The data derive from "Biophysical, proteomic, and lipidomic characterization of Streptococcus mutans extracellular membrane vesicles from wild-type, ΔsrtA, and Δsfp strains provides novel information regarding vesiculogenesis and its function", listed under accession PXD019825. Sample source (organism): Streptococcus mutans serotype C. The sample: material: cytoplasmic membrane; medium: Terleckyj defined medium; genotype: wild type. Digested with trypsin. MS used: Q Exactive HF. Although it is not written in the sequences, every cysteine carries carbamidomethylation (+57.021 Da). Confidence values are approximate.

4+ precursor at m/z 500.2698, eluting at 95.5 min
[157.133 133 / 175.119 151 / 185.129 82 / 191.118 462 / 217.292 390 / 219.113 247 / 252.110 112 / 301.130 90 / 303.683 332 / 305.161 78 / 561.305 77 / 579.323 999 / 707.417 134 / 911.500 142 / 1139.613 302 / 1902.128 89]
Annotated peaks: 579.323 (y5); 191.118 (a2); 1139.613 (y10); 219.113 (b2); 175.119 (y1); 911.500 (y8); 707.417 (y6); 157.133 (internal-AI-CO); 252.110 (internal-NH); 301.130 (internal-HY); 185.129 (internal-AI); 305.161 (y2-NH3); 561.305 (y5-H2O)
ID: FAILNHYLDGFKGTVFR (90%)
Mods: none
Molecular formula: C96H140N24O23
Error: -1.1 ppm
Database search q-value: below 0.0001
From protein: Oligoendopeptidase F (pepF, A0AAX1K545)
Position in protein: 439-455
Organism: Streptococcus mutans
Order not fixed by the main ion series: F1-A2, I3-Y7, L8-D9, G10-F11, G13-F16